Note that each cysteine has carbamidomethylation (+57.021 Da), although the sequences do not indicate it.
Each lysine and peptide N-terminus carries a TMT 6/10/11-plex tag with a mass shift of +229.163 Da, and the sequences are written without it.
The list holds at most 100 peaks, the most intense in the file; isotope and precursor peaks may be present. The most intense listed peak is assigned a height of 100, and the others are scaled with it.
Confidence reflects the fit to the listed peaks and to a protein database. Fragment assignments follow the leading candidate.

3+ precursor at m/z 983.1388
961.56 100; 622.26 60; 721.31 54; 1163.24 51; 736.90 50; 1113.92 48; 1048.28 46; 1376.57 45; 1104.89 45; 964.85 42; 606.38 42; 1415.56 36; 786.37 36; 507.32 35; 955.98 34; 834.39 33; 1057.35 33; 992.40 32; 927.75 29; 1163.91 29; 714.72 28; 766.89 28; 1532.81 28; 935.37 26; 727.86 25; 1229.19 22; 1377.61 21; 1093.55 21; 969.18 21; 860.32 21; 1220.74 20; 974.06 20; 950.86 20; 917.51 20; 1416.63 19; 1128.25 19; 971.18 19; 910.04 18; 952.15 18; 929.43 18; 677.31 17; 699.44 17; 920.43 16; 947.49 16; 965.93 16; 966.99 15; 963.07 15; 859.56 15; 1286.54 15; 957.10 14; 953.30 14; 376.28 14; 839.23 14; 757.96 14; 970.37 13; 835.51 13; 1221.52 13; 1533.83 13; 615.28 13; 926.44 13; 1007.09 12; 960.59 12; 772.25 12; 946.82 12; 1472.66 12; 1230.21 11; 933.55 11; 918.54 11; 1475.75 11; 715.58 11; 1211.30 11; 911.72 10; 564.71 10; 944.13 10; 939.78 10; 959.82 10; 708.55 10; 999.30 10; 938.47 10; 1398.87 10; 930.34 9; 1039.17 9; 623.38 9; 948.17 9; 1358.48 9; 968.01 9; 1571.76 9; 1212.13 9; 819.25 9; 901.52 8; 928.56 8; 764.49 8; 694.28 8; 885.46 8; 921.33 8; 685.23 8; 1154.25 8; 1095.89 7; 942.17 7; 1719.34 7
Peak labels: 376.28 -> y1 | 507.32 -> y2 | 564.71 -> b7++ | 615.28 -> b8++ | 622.26 -> y3 | 623.38 -> y3 isotope | 721.31 -> y4 | 736.90 -> b10++ | 766.89 -> y13++ | 786.37 -> b11++ | 834.39 -> y5 | 835.51 -> y5 isotope | 839.23 -> b5 | 860.32 -> y14++ | 927.75 -> b14++ | 935.37 -> y6 | 992.40 -> y7 | 999.30 -> b6 | 1007.09 -> b16++ | 1057.35 -> b17++ | 1093.55 -> y8 | 1104.89 -> b18-H2O++ | 1113.92 -> b18++ | 1154.25 -> b19-H2O++ | 1163.24 -> b19++ | 1286.54 -> b21++ | 1376.57 -> y11 | 1377.61 -> y11 isotope | 1415.56 -> b9 | 1416.63 -> b9 isotope | 1472.66 -> b10 | 1475.75 -> y12 | 1532.81 -> y13 | 1533.83 -> y13 isotope | 1571.76 -> b11
Likeliest peptide: HTQENCETWGVN[-17.0265]GETGTLVDMK (moderate, 70%)

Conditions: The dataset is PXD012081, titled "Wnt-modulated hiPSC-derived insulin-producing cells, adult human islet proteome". Sample: Homo sapiens. Conditions of this sample: run type: fraction series; material: hiPSC-derived pancreatic endocrine cells and adult pancreatic islets (mixed in TMT pool); extract: basic pH reversed-phase peptide fraction. Protein digestion was performed with trypsin. Mass spectrometer Orbitrap Fusion, fragmentation CID. Fragment tolerance: 0.5 m/z.